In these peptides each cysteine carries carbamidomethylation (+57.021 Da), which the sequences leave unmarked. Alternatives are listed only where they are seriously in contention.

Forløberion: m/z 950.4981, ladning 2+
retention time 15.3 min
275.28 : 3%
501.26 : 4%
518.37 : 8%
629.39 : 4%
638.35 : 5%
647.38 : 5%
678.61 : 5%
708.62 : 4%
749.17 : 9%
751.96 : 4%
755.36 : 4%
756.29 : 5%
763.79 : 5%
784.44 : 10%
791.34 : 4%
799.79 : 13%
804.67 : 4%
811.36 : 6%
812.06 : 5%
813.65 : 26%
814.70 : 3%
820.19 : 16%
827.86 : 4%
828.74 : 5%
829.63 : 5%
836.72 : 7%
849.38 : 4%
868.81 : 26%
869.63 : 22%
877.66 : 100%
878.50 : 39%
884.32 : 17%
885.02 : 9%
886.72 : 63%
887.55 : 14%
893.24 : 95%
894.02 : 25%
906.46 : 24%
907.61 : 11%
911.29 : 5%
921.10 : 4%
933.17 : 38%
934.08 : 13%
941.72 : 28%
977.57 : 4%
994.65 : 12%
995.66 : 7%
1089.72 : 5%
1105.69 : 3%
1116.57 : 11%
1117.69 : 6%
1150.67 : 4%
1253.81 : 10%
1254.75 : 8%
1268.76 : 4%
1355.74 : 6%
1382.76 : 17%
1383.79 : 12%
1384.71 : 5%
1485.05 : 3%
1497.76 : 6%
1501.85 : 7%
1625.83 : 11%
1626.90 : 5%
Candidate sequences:
- DLGLSYTRPLHENEKK (confidence 0.99)
Chemical formula: C83H134N24O27
Mass error: -1.8 ppm
Bond coverage: 11 of 15
Protein: Uncharacterized protein (TB927.1.1200, Q4GZ99)
Neutral mass: 1898.982 Da
Annotation:
275.28 : 3% <y2>
501.26 : 4% <y4-17>
518.37 : 8% <y4>
629.39 : 4% <y5-18>
638.35 : 5% <?>
647.38 : 5% <y5>
678.61 : 5% <?>
708.62 : 4% <?>
749.17 : 9% <b13^2+>
751.96 : 4% <?>
755.36 : 4% <?>
756.29 : 5% <?>
763.79 : 5% <?>
784.44 : 10% <y6>
791.34 : 4% <?>
799.79 : 13% <?>
804.67 : 4% <?>
811.36 : 6% <?>
812.06 : 5% <?>
813.65 : 26% <b14^2+>
814.70 : 3% <?>
820.19 : 16% <?>
827.86 : 4% <?>
828.74 : 5% <?>
829.63 : 5% <?>
836.72 : 7% <y14^2+>
849.38 : 4% <?>
868.81 : 26% <?>
869.63 : 22% <?>
877.66 : 100% <b15^2+>
878.50 : 39% <?>
884.32 : 17% <?>
885.02 : 9% <?>
886.72 : 63% <?>
887.55 : 14% <?>
893.24 : 95% <y15^2+>
894.02 : 25% <?>
906.46 : 24% <b8>
907.61 : 11% <b8 isotope>
911.29 : 5% <?>
921.10 : 4% <?>
933.17 : 38% <?>
934.08 : 13% <?>
941.72 : 28% <parent-18^2+>
977.57 : 4% <y8-17>
994.65 : 12% <y8>
995.66 : 7% <y8 isotope>
1089.72 : 5% <?>
1105.69 : 3% <?>
1116.57 : 11% <b10>
1117.69 : 6% <b10 isotope>
1150.67 : 4% <y9>
1253.81 : 10% <b11>
1254.75 : 8% <b11 isotope>
1268.76 : 4% <?>
1355.74 : 6% <?>
1382.76 : 17% <b12>
1383.79 : 12% <b12 isotope>
1384.71 : 5% <?>
1485.05 : 3% <?>
1497.76 : 6% <?>
1501.85 : 7% <y12>
1625.83 : 11% <b14>
1626.90 : 5% <b14 isotope>

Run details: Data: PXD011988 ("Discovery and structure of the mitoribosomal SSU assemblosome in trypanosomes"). The material is from Trypanosoma brucei brucei TREU927. Digestion of the proteins employed trypsin. Data were collected on LTQ Orbitrap Elite. The fragment scans are low resolution (about ±0.5 m/z).